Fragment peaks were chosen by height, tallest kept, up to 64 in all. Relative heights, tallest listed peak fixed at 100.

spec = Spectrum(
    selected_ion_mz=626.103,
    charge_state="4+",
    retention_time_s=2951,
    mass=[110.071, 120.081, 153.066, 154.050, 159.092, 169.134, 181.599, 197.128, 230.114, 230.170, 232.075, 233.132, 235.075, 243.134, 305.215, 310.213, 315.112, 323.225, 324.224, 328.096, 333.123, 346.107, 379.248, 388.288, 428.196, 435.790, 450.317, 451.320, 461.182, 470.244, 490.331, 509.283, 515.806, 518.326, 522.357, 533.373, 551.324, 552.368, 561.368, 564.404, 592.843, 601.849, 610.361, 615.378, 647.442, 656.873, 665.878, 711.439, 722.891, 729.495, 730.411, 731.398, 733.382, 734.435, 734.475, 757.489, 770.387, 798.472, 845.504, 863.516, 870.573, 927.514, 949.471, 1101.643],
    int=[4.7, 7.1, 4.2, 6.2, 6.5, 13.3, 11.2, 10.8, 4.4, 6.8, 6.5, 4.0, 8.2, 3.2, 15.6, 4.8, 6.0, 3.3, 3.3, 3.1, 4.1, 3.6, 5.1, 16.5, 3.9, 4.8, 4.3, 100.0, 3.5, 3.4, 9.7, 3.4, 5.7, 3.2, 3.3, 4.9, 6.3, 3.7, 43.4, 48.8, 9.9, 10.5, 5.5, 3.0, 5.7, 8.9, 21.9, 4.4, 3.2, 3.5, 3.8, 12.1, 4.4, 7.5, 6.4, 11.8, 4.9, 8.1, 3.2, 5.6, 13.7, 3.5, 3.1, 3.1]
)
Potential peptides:
1) AGK[+304.2071]PVIC[+57.0215]ATQMLESM[+15.9949]IK[+304.2071] [0.99]
Share of listed intensity explained: 76%
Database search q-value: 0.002
Organism: Mus musculus
Precursor neutral mass: 2500.383 Da
Residues the ladder does not order: A1-K3, P4-V5
Fragment assignments:
y1: 451.320
y2: 564.404
b3: 561.368
b10^2+: 665.878
tag ion: 305.215
b6: 870.573
PV-CO internal: 169.134
b11^2+: 731.398
b5: 757.489
PV internal: 197.128
b9^2+: 601.849
b9-H2O^2+: 592.843
GK[+304.2071] internal: 490.331
b10-H2O^2+: 656.873
SM[+15.9949] internal: 235.075
y4: 798.472
C[+57.0215]A internal: 232.075
y4-CH4SO: 734.475
b8^2+: 551.324
C[+57.0215]AT-H2O internal: 315.112
b7^2+: 515.806
y3-CH4SO: 647.442
y5-CH4SO: 863.516
b5^2+: 379.248
a3: 533.373
PVI internal: 310.213
b6^2+: 435.790
y3: 711.439
TQ internal: 230.114
C[+57.0215]AT internal: 333.123
C[+57.0215]ATQ internal: 461.182
a5: 729.495
y5: 927.514
PVIC[+57.0215] internal: 470.244
b11-NH3^2+: 722.891
LE internal: 243.134
b8: 1101.643

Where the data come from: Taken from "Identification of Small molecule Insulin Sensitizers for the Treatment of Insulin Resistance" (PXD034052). The sample was taken from Mus musculus. Conditions of this sample: multiplex: pooled TMTpro-16plex channels of mixed experimental conditions. Protease: trypsin. Acquisition: HCD on Orbitrap Eclipse.